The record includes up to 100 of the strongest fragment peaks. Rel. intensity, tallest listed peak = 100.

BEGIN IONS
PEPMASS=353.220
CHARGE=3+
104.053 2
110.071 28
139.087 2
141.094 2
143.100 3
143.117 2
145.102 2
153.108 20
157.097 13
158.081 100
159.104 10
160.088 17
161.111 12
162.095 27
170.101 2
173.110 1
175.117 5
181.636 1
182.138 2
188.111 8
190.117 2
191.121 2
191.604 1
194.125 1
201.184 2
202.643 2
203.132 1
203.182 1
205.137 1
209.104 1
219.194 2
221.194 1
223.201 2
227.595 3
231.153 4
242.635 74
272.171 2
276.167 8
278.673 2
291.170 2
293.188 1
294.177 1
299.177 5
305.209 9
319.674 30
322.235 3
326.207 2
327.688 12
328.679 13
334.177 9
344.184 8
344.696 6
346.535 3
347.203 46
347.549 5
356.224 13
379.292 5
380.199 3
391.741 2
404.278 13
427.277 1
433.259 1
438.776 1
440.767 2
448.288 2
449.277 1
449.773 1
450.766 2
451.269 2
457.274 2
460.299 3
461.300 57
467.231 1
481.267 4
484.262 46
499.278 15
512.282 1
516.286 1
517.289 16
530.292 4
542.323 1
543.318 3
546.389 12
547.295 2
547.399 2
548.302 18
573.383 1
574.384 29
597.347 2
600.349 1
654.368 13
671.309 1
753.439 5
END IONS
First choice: (+304.21)-VGIHATR (99%)
Chemical formula: C39[13C]7H80N15[15N]O12; Theoretical neutral mass: 1056.6347 Da; Matched intensity: 46%; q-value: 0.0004; Source protein: sn-1-specific diacylglycerol lipase (PTTT1_LOCUS28193, A0A8J9TPC8); Position in protein: 39-45; Measured neutral mass: 1056.638 Da
Assignments:
175.117,y1
276.167,y2
347.203,y3
484.262,y4
242.635,y4^2+
597.347,y5
299.177,y5^2+
654.368,y6
327.688,y6^2+
404.278,b1
461.300,b2
574.384,b3
356.224,b4^2+
391.741,b5^2+
467.231,y4-17
433.259,b6-18^2+
546.389,a3
347.549,precursor-17^3+
209.104,int HA
110.071,imm(H)

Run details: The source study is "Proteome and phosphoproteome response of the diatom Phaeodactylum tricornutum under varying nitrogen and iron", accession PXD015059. This sample is of Phaeodactylum tricornutum origin. The sample: material: cells. For digestion, trypsin was used. The measurements were made on LTQ Orbitrap Velos.